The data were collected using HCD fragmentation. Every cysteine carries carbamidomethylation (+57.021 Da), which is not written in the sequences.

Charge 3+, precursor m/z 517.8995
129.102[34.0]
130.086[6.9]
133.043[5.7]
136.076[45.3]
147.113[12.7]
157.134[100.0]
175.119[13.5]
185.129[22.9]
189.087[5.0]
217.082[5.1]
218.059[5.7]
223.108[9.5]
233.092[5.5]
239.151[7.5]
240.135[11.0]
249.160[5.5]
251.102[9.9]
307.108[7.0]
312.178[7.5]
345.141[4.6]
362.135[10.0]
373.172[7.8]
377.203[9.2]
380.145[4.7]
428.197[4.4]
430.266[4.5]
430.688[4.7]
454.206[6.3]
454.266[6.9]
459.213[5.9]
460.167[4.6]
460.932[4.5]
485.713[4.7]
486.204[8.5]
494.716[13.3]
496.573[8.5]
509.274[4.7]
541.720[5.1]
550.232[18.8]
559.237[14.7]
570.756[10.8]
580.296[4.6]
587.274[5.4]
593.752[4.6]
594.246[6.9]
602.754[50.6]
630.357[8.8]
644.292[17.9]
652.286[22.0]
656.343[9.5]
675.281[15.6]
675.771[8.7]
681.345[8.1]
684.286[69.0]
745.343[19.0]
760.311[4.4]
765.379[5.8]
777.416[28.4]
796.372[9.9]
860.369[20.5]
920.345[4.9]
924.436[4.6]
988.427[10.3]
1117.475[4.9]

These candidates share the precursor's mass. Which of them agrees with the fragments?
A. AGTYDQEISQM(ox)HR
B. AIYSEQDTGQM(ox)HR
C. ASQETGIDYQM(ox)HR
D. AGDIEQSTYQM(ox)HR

B
Ion matches (b and y): 4 for A, 16 for B, 4 for C and 4 for D.

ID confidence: 99%
Ions assigned:
ion	m/z
y1	175.119
y2	312.178
y3	459.213
y4	587.274
y5	644.292
y6	745.343
y6++	373.172
y7	860.369
y7++	430.688
y8	988.427
y8++	494.716
y9	1117.475
y9++	559.237
y10++	602.754
y11++	684.286
b2	185.129
y5-CH4SO	580.296
y6-CH4SO	681.345
y7-CH4SO	796.372
y8-H2O++	485.713
y8-NH3++	486.204
y9-H2O++	550.232
y10-CH4SO++	570.756
y10-H2O++	593.752
y10-NH3++	594.246
y11-CH4SO++	652.286
y11-H2O++	675.281
y11-NH3++	675.771
a2	157.134
int(SE-CO)	189.087
int(SE)	217.082
int(YS-CO)	223.108
int(YS-H2O)	233.092
int(YS)	251.102
int(SEQ)	345.141
int(YSE-H2O)	362.135
int(YSE)	380.145
int(SEQD)	460.167
imm. Y	136.076